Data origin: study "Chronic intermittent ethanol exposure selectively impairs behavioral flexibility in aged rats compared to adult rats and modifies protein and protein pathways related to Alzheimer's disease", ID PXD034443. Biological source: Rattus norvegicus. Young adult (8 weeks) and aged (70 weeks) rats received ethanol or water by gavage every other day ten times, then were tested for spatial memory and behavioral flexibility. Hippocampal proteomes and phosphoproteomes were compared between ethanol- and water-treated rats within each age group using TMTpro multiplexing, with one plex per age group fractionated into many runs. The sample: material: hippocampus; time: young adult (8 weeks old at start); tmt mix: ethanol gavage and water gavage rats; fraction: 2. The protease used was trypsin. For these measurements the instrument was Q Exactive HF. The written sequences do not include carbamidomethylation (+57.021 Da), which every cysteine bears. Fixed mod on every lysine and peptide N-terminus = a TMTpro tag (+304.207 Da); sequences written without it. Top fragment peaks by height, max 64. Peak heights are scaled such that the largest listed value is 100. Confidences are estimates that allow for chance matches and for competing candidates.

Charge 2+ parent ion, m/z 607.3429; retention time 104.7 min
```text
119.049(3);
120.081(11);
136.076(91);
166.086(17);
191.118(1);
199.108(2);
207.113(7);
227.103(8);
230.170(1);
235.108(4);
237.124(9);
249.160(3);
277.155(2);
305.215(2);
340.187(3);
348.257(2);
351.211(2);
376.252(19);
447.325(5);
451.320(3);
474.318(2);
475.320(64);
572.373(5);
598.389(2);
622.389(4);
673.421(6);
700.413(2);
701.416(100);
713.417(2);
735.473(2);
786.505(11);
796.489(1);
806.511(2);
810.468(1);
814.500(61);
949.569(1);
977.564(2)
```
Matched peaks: [(166.086, "y1"), (237.124, "y2"), (376.252, "b1"), (475.320, "b2"), (572.373, "b3"), (701.416, "b4"), (814.500, "b5"), (977.564, "b6"), (796.489, "b5-H2O"), (348.257, "a1"), (447.325, "a2"), (673.421, "a4"), (786.505, "a5"), (949.569, "a6"), (199.108, "internal-PE-CO"), (207.113, "internal-YA-CO"), (227.103, "internal-PE"), (235.108, "internal-YA"), (249.160, "internal-LY-CO"), (277.155, "internal-LY"), (340.187, "internal-PEL"), (120.081, "immonium F"), (136.076, "immonium Y"), (305.215, "tag ion")]
ID: AVPELYAF
ID confidence: 0.99
Modified residues: only the fixed ones; Calculated mass: 1212.6715 Da; Error: -0.2 ppm; Intensity explained: 94%; Backbone bonds with an ion: 7 of 7; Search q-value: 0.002; Organism: Rattus norvegicus; Observed mass: 1212.671 Da